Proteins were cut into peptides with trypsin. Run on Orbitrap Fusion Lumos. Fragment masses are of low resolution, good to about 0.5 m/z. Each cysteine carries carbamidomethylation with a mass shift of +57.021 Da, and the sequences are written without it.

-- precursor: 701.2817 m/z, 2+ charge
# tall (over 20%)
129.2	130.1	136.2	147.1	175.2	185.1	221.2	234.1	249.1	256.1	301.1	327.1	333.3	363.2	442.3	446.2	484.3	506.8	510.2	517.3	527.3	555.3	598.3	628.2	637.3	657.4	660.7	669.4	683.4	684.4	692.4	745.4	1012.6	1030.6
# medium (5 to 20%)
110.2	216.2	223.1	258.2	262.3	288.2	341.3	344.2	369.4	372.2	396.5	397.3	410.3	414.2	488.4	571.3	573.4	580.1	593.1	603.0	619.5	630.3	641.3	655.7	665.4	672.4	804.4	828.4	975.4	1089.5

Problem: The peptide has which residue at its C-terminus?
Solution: K (lysine).

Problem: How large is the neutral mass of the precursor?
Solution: First m/z − 1.00728, then × 2: 1400.549 Da.

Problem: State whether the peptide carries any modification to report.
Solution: Yes, the peptide bears cyclisation to pyroglutamate on the N-terminus, oxidation on M4 and oxidation on M5.

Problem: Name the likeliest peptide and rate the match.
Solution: [-17.0265]-QHNM[+15.9949]M[+15.9949]FGGSYSK
Est. probability: 99%

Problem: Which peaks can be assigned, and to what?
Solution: [(147.1, "y1 +K"), (234.1, "y2 +S"), (397.3, "y3 +Y"), (484.3, "y4 +S"), (598.3, "y6 +GG"), (745.4, "y7 +F"), (249.1, "b2 +[-17.0265]-QH"), (363.2, "b3 +N"), (510.2, "b4 +M[+15.9949]"), (657.4, "b5 +M[+15.9949]"), (804.4, "b6 +F"), (129.2, "y1-H2O"), (216.2, "y2-H2O"), (221.2, "a2"), (692.4, "precursor-H2O 2+"), (110.2, "immonium H"), (136.2, "immonium Y")]

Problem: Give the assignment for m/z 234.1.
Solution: The peak at m/z 234.1 is y2: the last 2 residues (SK), charge 1+.

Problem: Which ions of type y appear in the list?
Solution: y1, y2, y3, y4, y6 and y7.